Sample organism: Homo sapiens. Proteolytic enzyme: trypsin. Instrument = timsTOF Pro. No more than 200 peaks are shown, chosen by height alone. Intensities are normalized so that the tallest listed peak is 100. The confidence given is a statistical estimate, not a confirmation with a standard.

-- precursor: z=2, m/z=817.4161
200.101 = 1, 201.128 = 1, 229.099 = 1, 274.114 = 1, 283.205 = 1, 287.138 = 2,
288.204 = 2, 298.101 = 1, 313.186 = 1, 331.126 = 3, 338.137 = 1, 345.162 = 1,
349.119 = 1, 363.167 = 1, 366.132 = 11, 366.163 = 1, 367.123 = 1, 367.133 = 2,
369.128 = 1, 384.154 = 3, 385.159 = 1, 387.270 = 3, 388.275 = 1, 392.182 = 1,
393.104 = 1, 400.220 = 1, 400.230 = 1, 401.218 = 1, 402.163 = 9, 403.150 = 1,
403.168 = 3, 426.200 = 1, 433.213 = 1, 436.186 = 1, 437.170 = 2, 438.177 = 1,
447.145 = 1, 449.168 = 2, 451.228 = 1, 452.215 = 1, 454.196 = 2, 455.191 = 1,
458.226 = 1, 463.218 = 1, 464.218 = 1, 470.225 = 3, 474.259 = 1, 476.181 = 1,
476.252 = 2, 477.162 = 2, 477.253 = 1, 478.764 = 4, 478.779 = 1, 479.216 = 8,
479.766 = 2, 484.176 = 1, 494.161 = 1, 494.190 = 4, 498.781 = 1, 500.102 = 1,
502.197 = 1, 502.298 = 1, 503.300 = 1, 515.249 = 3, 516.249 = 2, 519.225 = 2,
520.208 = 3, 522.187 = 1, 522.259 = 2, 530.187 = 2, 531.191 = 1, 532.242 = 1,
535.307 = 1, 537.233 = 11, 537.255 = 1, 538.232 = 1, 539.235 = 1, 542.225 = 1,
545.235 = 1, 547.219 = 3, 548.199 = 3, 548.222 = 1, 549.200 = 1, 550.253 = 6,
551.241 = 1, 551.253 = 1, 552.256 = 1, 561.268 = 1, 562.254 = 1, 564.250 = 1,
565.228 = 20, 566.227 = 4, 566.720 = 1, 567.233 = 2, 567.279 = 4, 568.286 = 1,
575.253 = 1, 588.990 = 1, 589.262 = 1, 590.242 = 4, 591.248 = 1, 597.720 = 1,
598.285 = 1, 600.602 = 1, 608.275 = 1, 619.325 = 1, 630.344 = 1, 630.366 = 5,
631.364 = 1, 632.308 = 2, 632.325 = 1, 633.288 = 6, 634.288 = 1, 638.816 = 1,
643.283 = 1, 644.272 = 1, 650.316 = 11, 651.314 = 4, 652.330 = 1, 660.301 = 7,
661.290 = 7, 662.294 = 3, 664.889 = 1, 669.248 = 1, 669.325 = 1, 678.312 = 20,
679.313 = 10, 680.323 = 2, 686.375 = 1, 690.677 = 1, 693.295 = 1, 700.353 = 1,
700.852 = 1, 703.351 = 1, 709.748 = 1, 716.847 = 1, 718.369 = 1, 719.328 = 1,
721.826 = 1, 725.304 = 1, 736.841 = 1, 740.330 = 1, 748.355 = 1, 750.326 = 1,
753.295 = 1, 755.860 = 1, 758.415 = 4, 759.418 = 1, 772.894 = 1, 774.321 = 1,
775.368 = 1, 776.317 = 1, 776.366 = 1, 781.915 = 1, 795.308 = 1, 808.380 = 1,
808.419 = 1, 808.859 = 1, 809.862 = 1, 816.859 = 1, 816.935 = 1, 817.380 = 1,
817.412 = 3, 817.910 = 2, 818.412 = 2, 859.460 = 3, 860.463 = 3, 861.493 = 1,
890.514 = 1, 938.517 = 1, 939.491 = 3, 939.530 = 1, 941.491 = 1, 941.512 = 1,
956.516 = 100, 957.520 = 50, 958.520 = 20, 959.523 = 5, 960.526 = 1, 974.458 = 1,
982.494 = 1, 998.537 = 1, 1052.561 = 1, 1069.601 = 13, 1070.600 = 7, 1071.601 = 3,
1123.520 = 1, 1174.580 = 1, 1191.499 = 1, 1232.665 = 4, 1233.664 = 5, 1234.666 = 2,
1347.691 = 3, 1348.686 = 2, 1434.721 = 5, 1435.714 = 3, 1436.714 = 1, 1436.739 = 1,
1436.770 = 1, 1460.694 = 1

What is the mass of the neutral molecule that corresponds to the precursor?
(m/z − 1.00728) × 2 = 1632.818 Da.

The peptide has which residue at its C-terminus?
R (arginine).

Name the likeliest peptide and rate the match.
AQSDYIPTQQDVLR (99%)

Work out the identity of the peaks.
ion	m/z
b2	200.101
b3	287.138
y2	288.204
int. QSD	331.126
int. SDY	366.132
int. SDY M+1	367.133
b4-H2O	384.154
b4-H2O M+1	385.159
y3	387.270
y3 M+1	388.275
int. DYI	392.182
b4	402.163
b4 M+1	403.168
y8++	478.764
int. SDYI	479.216
int. QSDY	494.190
y4	502.298
y9++	535.307
a5	537.233
a5 M+1	538.232
b5-H2O	547.219
b5-NH3	548.199
b5-H2O M+1	548.222
b5-NH3 M+1	549.200
b5	565.228
b5 M+1	566.227
b5 M+2	567.233
y5	630.366
y5 M+1	631.364
a6	650.316
a6 M+1	651.314
b6-H2O	660.301
b6-NH3	661.290
b6-NH3 M+1	662.294
int. PTQQDV	669.325
b6	678.312
b6 M+1	679.313
b6 M+2	680.323
y6	758.415
y6 M+1	759.418
y13-H2O++	772.894
b7	775.368
b7 M+1	776.366
prec-H2O++	808.419
prec++	817.412
prec++ M+1	817.910
prec++ M+2	818.412
y7	859.460
y7 M+1	860.463
y8-H2O	938.517
y8-NH3	939.491
y8	956.516
y8 M+1	957.520
y8 M+2	958.520
y8 M+3	959.523
y9-NH3	1052.561
y9	1069.601
y9 M+1	1070.600
y9 M+2	1071.601
y10	1232.665
y10 M+1	1233.664
y10 M+2	1234.666
y11	1347.691
y11 M+1	1348.686
y12	1434.721
y12 M+1	1435.714
y12 M+2	1436.714

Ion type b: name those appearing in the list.
b2, b3, b4, b5, b6 and b7.